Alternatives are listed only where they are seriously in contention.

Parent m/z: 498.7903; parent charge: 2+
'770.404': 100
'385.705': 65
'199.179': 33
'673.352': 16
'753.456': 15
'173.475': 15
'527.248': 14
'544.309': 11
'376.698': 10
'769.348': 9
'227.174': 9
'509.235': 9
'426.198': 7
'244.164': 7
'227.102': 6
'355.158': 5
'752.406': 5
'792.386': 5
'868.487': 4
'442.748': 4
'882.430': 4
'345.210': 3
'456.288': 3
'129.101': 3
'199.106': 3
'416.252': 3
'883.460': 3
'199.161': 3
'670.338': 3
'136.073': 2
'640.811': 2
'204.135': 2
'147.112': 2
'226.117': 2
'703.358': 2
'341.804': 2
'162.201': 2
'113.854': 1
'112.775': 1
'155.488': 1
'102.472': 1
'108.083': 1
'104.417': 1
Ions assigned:
* 147.112 = y1
* 244.164 = y2
* 345.210 = y3
* 416.252 = y4
* 544.309 = y5
* 673.352 = y6
* 770.404 = y7
* 385.705 = y7 2+
* 227.174 = b2
* 129.101 = y1-H2O
* 752.406 = y7-H2O
* 376.698 = y7-H2O 2+
* 199.179 = a2
* 199.106 = internal-TP
* 227.102 = internal-PE
* 355.158 = internal-PEQ
* 426.198 = internal-PEQA
* 527.248 = internal-PEQAT
Proposed sequence: ILPEQATPK
Posterior probability: 0.99
Not ruled out: none
Modified residues: none; Chemical formula: C45H77N11O14; Error: +0.9 ppm; Residues the ladder does not order: none

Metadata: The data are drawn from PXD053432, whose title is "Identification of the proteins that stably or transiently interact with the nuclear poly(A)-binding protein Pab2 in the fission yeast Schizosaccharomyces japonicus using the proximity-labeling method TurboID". Source organism: Schizosaccharomyces japonicus. The study asks which proteins stably or transiently associate with the nuclear poly(A)-binding protein Pab2 in fission yeast Schizosaccharomyces japonicus, as part of work on Pab2's role in centromeric heterochromatin. Biotinylated proteins from a strain expressing Pab2-TurboID were compared with those from the untagged parental strain. Recorded for this sample: material: vegetative cells; genotype: parental strain (untagged); treatment: no bait (parental control); extract: streptavidin enrichment of biotinylated proteins. Proteolysis was carried out with trypsin. Instrument and fragmentation method: Orbitrap Fusion, HCD.